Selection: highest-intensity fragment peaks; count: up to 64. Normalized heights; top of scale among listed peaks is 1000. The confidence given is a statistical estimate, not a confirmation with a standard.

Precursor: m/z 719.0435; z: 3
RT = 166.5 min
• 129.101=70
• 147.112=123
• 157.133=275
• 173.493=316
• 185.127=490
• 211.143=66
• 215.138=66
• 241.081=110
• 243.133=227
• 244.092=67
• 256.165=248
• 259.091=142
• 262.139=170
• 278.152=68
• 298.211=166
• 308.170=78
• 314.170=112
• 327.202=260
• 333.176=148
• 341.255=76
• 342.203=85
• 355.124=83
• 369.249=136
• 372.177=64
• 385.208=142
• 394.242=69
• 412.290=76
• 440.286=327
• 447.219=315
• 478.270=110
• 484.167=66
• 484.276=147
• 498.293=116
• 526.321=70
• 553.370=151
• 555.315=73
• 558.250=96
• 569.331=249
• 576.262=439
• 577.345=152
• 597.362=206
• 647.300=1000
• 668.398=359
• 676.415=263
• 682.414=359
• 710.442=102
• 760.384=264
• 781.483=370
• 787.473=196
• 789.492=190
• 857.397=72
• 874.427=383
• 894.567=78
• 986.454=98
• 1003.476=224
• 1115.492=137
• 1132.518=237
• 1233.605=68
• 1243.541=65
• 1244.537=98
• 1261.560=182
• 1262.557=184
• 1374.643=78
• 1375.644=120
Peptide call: IAIAALEVLEEENLAENADK
Posterior probability: 0.99
Other contenders: nothing close
Calculated monoisotopic mass: 2154.1056 Da
Explained intensity: 74%
Bond coverage: 18 of 19
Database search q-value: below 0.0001
From protein: Ornithine aminotransferase, mitochondrial (Oat, P29758)
Location: 332-351
Taxon: Mus musculus
Peaks accounted for: {"y1": 147.112, "y2": 262.139, "y3": 333.176, "y4": 447.219, "y5": 576.262, "y6": 647.300, "y7": 760.384, "y8": 874.427, "y9": 1003.476, "y10": 1132.518, "y11": 1261.560, "y12": 1374.643, "b2": 185.127, "b3": 298.211, "b4": 369.249, "b5": 440.286, "b6": 553.370, "b7": 682.414, "b8": 781.483, "b9": 894.567, "y1-H2O": 129.101, "y5-H2O": 558.250, "y7-NH3(2+)": 372.177, "y8-NH3": 857.397, "y9-NH3": 986.454, "y10-NH3": 1115.492, "y11-H2O": 1243.541, "y11-NH3": 1244.537, "a2": 157.133, "a4": 341.255, "a5": 412.290, "internal LE-CO": 215.138, "internal EE-H2O": 241.081, "internal LE": 243.133, "internal EN": 244.092, "internal AIA": 256.165, "internal EE": 259.091, "internal ALE": 314.170, "internal AIAA": 327.202, "internal LEV": 342.203, "internal AALE": 385.208, "y11 13C": 1262.557, "y12 13C": 1375.644}

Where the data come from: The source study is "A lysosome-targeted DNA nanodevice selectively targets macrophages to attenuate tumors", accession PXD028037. Sample origin: Mus musculus. Proteolysis: trypsin. MS/MS on Orbitrap Fusion Lumos, fragmentation by HCD.